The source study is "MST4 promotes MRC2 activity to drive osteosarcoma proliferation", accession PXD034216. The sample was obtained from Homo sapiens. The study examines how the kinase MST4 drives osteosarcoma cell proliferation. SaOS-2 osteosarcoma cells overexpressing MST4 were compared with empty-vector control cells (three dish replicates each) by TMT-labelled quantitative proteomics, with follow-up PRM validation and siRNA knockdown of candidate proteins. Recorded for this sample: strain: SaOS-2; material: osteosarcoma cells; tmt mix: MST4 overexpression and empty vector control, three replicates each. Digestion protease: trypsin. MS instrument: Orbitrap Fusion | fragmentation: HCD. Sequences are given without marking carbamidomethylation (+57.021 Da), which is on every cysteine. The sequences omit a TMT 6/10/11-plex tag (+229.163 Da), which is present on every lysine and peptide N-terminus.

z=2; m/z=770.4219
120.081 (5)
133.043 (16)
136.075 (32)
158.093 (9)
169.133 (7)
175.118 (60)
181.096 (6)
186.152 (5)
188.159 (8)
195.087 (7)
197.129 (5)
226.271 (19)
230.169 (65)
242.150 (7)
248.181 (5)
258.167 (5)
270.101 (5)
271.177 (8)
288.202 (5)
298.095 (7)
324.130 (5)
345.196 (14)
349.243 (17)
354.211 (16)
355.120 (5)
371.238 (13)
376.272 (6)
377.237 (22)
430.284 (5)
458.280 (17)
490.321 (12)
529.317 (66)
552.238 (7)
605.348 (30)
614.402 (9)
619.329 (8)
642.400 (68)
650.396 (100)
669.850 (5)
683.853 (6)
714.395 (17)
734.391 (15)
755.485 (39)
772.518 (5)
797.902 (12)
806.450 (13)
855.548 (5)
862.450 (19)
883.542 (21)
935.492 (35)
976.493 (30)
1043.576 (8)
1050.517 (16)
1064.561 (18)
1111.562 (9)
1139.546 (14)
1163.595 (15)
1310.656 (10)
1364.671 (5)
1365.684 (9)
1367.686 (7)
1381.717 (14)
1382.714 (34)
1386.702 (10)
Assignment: FIDEQNYILR (confident, 99%)
Formula: C68[13C]4H111N16[15N]O20 | Theoretical neutral mass: 1538.8296 Da | Explained intensity: 39% | Backbone bonds with an ion: 9 of 9 | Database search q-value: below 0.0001 | From protein: PAX-interacting protein 1 (PAXIP1, Q6ZW49) | Location: 939-948
Peak assignments: y1 = 175.12; y2 = 288.20; y6 = 806.45; y7 = 935.49; y8 = 1050.52; y9 = 1163.60; b1 = 377.24; b2 = 490.32; b3 = 605.35; b4 = 734.39; b5 = 862.45; b6 = 976.49; b7 = 1139.55; y1-NH3 = 158.09; y2-NH3 = 271.18; a1 = 349.24; a7 = 1111.56; imm. F = 120.08; imm. Y = 136.08; whole tag = 230.17